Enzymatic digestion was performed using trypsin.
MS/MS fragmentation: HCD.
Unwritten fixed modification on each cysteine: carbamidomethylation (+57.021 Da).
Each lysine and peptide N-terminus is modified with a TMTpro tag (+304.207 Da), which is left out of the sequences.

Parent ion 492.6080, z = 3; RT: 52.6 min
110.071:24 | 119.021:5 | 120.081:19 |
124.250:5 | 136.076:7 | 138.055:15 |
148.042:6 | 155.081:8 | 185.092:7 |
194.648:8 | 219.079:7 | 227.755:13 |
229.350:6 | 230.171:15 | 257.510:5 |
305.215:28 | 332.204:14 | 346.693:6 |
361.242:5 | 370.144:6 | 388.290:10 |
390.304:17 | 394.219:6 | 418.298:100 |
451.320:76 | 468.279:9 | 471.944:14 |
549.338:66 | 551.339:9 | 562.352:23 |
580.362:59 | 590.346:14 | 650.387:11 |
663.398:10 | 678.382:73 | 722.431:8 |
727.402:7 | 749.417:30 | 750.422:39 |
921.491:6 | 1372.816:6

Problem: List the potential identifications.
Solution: IMEAM[Oxidation]EK (99%)

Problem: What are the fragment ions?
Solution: 451.320 y1; 580.362 y2; 727.402 y3; 418.298 b1; 549.338 b2; 678.382 b3; 749.417 b4; 562.352 y2-H2O; 663.398 y3-CH4SO; 390.304 a1; 650.387 a3; 219.079 internal AM[Oxidation]; 305.215 cleaved tag

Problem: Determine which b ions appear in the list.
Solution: b1, b2, b3 and b4.

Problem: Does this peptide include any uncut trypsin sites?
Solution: The peptide contains none.

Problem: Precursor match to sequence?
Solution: Compared with the calculated m/z (492.6080), the error amounts to +0.1 ppm.